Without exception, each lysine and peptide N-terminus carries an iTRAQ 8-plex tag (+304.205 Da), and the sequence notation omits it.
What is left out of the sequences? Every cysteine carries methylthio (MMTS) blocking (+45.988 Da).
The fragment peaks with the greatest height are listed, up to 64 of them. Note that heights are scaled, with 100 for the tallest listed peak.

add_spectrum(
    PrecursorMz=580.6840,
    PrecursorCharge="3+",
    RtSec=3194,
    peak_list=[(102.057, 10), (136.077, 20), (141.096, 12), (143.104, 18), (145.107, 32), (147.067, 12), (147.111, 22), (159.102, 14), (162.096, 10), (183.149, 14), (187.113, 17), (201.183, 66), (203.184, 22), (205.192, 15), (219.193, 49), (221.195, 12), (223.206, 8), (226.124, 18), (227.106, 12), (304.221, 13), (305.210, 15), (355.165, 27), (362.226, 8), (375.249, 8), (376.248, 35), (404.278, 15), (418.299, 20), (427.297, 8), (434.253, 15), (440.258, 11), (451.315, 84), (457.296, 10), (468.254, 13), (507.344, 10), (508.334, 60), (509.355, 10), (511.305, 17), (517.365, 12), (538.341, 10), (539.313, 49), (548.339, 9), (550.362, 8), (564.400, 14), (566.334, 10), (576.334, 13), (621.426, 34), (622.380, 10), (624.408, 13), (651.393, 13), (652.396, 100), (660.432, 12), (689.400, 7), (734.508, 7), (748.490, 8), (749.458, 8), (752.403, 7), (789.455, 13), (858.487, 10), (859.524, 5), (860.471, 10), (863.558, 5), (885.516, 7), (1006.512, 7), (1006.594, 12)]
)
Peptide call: AYLPQELLGK - high, 90%
Mods: only the fixed ones
Molecular formula: C67[13C]14H134N18[15N]2O21
Calculated monoisotopic mass: 1739.0443 Da
Precursor error: -8.1 ppm
Bonds covered: 9 of 9
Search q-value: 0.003
Interpreted peaks: 652.396 = b3, 451.315 = y1, 508.334 = y2, 539.313 = b2, 376.248 = b1, 621.426 = y3, 136.077 = imm. Y, 624.408 = a3, 860.471 = b5-17, 749.458 = b4, 734.508 = y4, 863.558 = y5

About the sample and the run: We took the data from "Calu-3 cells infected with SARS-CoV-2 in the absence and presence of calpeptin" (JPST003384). Taxonomy: Homo sapiens. The sample: strain: Calu-3; material: cells. Enzymatic digestion was performed using trypsin. Measurements were performed with TripleTOF 5600 as the instrument.